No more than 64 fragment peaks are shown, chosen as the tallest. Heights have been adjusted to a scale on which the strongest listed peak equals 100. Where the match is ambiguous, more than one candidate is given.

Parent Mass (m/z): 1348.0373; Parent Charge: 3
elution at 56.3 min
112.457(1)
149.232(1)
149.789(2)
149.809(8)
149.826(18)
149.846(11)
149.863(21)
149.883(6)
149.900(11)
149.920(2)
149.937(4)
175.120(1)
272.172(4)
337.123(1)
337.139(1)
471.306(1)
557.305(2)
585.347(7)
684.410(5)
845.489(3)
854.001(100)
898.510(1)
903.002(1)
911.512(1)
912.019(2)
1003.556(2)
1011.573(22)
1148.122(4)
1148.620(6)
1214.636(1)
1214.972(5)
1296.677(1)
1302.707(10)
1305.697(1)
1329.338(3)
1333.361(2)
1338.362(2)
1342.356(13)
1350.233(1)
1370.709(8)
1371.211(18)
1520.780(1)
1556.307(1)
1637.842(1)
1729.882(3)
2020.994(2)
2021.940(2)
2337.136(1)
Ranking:
* SLAERIVYAAIDMANEGTDSIDPLEVITRAIENAKPR, 90%
Modified residues: none; Formula: C174H289N49O59S; Precursor mass error: +1.5 ppm; Share of listed intensity explained: 65%; Backbone bonds with an ion: 13 of 36; From protein: Small ribosomal subunit protein uS7 (rpsG, B2UMU3); Position in protein: 37-73; Taxon: Akkermansia muciniphila; Residues whose order the peaks leave open: S1-R5, I6-A9, A10-D12, M13-E16, G17-D19, S20-I21, P23-E25, V26-R29, A30-E32, A34-K35
Assignments: 854.001 y15++; 1011.573 y18++; 1371.211 y25++ iso1; 1342.356 prec-NH3+++; 1302.707 b12; 1370.709 y25++; 585.347 y5; 1148.620 y21++ iso1; 684.410 y12++; 1148.122 y21++; 272.172 y2; 845.489 y15-NH3++; 557.305 b5; 1003.556 b9; 912.019 y16++ iso1; 471.306 y4; 911.512 y16++; 175.120 y1; 898.510 y8; 1296.677 y24-NH3++; 903.002 y16-NH3++

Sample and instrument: Taxonomy: Akkermansia muciniphila ATCC BAA-835. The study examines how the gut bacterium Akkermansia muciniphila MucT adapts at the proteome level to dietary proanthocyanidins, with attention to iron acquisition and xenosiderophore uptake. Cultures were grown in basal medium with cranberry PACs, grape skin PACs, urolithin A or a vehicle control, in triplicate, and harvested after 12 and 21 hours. Digestion: trypsin. Note that the data were acquired on Orbitrap Exploris 480 with HCD fragmentation.